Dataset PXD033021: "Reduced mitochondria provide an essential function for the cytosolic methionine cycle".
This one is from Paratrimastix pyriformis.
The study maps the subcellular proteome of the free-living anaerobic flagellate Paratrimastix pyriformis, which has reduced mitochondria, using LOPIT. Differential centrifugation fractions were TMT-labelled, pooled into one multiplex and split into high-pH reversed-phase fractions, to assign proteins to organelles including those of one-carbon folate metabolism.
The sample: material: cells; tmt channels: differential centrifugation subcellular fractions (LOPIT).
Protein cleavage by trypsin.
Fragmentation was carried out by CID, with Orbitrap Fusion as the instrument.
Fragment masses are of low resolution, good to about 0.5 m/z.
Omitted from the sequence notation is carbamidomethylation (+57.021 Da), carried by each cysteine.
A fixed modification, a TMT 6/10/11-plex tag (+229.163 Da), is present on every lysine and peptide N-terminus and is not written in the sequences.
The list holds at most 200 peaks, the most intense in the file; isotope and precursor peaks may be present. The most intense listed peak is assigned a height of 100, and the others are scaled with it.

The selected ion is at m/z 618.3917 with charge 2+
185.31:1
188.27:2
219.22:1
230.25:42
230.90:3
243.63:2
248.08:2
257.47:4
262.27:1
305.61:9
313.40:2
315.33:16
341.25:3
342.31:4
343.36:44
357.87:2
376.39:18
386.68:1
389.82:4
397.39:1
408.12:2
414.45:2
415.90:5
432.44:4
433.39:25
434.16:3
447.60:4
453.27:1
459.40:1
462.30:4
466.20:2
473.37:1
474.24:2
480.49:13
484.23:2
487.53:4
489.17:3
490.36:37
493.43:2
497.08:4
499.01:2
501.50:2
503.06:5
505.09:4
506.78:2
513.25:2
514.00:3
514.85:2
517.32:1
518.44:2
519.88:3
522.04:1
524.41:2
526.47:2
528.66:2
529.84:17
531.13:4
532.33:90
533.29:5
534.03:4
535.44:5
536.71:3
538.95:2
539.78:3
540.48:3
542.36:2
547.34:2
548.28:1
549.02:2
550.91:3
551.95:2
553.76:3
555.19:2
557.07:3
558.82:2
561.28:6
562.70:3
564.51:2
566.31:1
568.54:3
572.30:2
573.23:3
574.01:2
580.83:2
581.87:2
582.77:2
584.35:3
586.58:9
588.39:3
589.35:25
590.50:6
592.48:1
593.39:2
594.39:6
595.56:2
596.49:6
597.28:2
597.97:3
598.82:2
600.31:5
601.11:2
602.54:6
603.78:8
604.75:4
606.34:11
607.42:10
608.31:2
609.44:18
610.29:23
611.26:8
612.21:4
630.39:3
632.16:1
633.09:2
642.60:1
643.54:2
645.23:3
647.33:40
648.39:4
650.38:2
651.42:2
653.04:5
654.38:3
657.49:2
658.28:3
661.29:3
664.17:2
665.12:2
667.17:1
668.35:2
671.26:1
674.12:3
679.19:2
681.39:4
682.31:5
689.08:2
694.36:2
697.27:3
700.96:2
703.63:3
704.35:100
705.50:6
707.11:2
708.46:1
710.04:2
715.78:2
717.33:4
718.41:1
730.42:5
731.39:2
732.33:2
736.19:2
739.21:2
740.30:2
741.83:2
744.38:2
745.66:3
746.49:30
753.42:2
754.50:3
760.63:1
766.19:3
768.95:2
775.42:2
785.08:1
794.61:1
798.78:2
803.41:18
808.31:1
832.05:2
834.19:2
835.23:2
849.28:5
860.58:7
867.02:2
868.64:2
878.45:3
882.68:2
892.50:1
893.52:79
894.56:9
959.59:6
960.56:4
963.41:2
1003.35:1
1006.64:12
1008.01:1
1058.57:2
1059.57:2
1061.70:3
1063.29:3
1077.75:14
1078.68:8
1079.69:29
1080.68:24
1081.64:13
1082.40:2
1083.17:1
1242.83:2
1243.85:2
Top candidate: IFVDVGK [99%]
Mods: only the fixed ones; Molecular formula: C53[13C]8H100N10[15N]2O14; Calculated mass: 1234.7691 Da; Error: -0.2 ppm; Protein match: Ubiquitin-activating enzyme E1 1 (PAPYR_7230, A0ABQ8UG07); Residues: 122-128; Taxon: Paratrimastix pyriformis; Order not fixed by the main ion series: none
Peaks accounted for: a1 (315.33); b1 (343.36); y1 (376.39); y2 (433.39); a2 (462.30); b2 (490.36); y3 (532.33); y3 13C (533.29); b3 (589.35); b3 13C (590.50); prec-H2O^2 (609.44); prec-NH3^2 (610.29); y4 (647.33); y4 13C (648.39); b4 (704.35); b4 13C (705.50); y5 (746.49); b5 (803.41); b6 (860.58); y6 (893.52); y6 13C (894.56)